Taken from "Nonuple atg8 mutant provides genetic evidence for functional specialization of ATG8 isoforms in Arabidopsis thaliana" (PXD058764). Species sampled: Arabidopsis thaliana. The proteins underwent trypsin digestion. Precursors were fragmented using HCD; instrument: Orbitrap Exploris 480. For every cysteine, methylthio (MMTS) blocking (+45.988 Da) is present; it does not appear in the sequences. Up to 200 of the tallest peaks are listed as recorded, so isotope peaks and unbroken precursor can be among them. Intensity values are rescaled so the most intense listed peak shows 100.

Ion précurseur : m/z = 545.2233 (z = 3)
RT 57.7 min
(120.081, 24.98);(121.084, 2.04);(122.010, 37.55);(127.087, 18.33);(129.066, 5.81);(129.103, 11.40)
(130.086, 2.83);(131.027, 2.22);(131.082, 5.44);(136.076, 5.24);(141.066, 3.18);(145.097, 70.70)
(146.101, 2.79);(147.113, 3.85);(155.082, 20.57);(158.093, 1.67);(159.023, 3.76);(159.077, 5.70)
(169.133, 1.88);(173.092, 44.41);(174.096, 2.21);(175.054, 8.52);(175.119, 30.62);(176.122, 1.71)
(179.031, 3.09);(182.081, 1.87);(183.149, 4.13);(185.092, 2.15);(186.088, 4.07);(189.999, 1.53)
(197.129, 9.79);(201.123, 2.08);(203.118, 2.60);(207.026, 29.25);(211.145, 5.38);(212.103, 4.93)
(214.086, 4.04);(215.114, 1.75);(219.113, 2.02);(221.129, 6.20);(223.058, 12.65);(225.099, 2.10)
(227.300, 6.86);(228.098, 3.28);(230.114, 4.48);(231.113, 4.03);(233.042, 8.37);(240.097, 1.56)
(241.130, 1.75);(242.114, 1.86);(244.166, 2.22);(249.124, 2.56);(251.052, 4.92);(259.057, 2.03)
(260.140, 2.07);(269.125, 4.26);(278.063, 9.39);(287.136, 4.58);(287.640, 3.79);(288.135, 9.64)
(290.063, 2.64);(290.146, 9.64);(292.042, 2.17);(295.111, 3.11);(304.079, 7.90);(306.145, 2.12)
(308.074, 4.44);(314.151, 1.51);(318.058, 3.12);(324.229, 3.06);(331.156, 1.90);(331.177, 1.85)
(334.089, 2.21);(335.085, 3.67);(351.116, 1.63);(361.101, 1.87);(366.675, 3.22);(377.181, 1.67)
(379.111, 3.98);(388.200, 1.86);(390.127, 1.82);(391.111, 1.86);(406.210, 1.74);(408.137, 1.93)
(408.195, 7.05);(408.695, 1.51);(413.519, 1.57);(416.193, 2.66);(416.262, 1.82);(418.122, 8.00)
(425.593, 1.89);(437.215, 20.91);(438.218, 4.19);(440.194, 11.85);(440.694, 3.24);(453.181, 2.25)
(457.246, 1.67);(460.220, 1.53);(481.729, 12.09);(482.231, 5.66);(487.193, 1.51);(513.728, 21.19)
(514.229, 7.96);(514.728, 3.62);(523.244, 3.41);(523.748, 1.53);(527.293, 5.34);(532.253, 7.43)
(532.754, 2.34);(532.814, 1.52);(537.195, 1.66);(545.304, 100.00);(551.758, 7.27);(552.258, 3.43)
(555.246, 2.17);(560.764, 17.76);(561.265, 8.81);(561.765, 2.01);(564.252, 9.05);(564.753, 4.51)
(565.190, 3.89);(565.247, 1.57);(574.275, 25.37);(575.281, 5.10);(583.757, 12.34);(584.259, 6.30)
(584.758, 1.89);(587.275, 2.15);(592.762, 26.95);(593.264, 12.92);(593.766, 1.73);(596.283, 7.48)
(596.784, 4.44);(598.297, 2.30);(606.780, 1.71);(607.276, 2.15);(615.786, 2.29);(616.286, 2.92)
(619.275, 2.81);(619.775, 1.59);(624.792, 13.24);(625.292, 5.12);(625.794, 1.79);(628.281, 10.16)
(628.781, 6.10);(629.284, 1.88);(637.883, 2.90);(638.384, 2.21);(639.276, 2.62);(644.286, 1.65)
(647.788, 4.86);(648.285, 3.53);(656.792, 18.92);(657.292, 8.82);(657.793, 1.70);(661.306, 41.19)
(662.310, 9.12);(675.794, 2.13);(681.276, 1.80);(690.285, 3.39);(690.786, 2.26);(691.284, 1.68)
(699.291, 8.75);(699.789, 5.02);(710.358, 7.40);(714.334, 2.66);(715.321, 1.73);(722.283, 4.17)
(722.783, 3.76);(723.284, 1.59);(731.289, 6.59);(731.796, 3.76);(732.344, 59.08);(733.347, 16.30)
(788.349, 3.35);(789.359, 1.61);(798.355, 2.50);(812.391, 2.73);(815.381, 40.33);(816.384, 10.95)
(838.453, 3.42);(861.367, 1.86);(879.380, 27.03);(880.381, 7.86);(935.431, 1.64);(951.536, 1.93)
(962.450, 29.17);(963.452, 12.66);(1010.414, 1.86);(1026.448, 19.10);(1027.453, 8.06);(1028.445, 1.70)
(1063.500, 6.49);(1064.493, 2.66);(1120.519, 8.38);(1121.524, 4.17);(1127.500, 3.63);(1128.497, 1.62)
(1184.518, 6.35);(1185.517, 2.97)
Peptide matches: {"ATCGAGTFM(+15.99)ASHFDR": "confident"}
Explained intensity: 73%
Bond coverage: 13 of 14
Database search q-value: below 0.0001
Peak annotations: 175.12 (y1), 290.15 (y2), 437.22 (y3), 219.11 (y3 2+), 574.28 (y4), 661.31 (y5), 331.16 (y5 2+), 732.34 (y6), 366.68 (y6 2+), 879.38 (y7), 440.19 (y7 2+), 1026.45 (y8), 513.73 (y8 2+), 1127.50 (y9), 564.25 (y9 2+), 1184.52 (y10), 592.76 (y10 2+), 628.28 (y11 2+), 656.79 (y12 2+), 731.29 (y13 2+), 173.09 (b2), 379.11 (b4), 158.09 (y1-NH3), 644.29 (y5-NH3), 714.33 (y6-H2O), 715.32 (y6-NH3), 815.38 (y7-CH4SO), 861.37 (y7-H2O), 408.20 (y7-CH4SO 2+), 962.45 (y8-CH4SO), 481.73 (y8-CH4SO 2+), 1063.50 (y9-CH4SO), 532.25 (y9-CH4SO 2+), 555.25 (y9-H2O 2+), 1120.52 (y10-CH4SO), 560.76 (y10-CH4SO 2+), 583.76 (y10-H2O 2+), 596.28 (y11-CH4SO 2+), 619.28 (y11-H2O 2+), 624.79 (y12-CH4SO 2+), 647.79 (y12-H2O 2+), 699.29 (y13-CH4SO 2+), 722.28 (y13-H2O 2+), 155.08 (b2-H2O), 304.08 (b3-H2O), 361.10 (b4-H2O), 145.10 (a2), 351.12 (a4), 129.07 (int. GA), 131.08 (int. GT-CO), 141.07 (int. GT-H2O), 159.08 (int. GT), 179.03 (int. CG-CO), 186.09 (int. GAG), 207.03 (int. CG), 212.10 (int. AGT-H2O), 221.13 (int. TF-CO), 223.06 (int. TC-CO), 225.10 (int. SH), 230.11 (int. AGT), 231.11 (int. TF-H2O), 233.04 (int. TC-H2O), 249.12 (int. TF), 251.05 (int. TC), 278.06 (int. CGA), 287.14 (int. GAGT), 288.14 (int. GTF-H2O), 290.06 (int. TCG-H2O), 295.11 (int. FM(+15.99)), 306.15 (int. GTF), 308.07 (int. TCG), 335.09 (int. CGAG), 377.18 (int. AGTF), 453.18 (int. GTFM(+15.99)), 487.19 (int. SHFD), 120.08 (imm. F), 121.08 (imm. F isotope), 146.10 (a2 isotope), 174.10 (b2 isotope), 176.12 (y1 isotope), 408.70 (y7-CH4SO 2+ isotope), 438.22 (y3 isotope), 440.69 (y7 2+ isotope), 482.23 (y8-CH4SO 2+ isotope), 514.23 (y8 2+ isotope), 514.73 (y8 2+ 2nd isotope), 532.75 (y9-CH4SO 2+ isotope), 561.27 (y10-CH4SO 2+ isotope), 561.77 (y10-CH4SO 2+ 2nd isotope), 564.75 (y9 2+ isotope), 575.28 (y4 isotope), 584.26 (y10-H2O 2+ isotope), 584.76 (y10-H2O 2+ 2nd isotope), 593.26 (y10 2+ isotope), 593.77 (y10 2+ 2nd isotope), 596.78 (y11-CH4SO 2+ isotope), 619.78 (y11-H2O 2+ isotope), 625.29 (y12-CH4SO 2+ isotope), 625.79 (y12-CH4SO 2+ 2nd isotope), 628.78 (y11 2+ isotope), 629.28 (y11 2+ 2nd isotope), 648.29 (y12-H2O 2+ isotope), 657.29 (y12 2+ isotope), 657.79 (y12 2+ 2nd isotope), 662.31 (y5 isotope), 699.79 (y13-CH4SO 2+ isotope), 722.78 (y13-H2O 2+ isotope), 723.28 (y13-H2O 2+ 2nd isotope), 731.80 (y13 2+ isotope), 733.35 (y6 isotope), 816.38 (y7-CH4SO isotope), 880.38 (y7 isotope), 963.45 (y8-CH4SO isotope), 1027.45 (y8 isotope), 1121.52 (y10-CH4SO isotope), 1128.50 (y9 isotope), 1185.52 (y10 isotope)